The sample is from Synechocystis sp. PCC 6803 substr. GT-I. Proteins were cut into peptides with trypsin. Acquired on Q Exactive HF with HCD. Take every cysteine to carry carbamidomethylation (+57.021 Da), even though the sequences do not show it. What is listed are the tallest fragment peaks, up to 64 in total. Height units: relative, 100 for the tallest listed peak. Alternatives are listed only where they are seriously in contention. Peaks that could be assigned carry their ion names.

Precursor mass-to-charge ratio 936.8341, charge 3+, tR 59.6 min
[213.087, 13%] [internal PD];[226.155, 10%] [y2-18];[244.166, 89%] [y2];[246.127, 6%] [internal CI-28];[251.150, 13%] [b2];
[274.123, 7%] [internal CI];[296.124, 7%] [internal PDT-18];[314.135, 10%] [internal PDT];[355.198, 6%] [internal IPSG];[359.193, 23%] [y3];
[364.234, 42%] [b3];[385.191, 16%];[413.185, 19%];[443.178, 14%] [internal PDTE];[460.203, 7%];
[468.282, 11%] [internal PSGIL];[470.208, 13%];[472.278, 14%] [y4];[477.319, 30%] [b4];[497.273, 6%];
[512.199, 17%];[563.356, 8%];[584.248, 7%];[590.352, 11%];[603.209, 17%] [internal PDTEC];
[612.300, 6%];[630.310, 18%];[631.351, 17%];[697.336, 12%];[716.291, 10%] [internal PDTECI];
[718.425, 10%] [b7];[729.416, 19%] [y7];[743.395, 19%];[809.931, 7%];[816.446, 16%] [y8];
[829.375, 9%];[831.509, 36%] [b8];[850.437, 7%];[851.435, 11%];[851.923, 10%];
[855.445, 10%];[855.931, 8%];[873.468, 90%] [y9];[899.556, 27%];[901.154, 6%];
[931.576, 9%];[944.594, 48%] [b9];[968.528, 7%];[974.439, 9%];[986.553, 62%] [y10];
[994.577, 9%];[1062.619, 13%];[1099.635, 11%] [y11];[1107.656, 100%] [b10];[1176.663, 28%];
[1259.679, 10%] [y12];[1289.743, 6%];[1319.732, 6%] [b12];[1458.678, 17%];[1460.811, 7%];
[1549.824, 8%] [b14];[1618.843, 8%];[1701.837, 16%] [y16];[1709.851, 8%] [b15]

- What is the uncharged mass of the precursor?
  The expression (m/z − 1.00728) × 3 evaluates to 2807.480 Da.

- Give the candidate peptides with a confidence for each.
  LHLIPSGILYPDTECIIGSGTVIDPK
Posterior probability: 0.99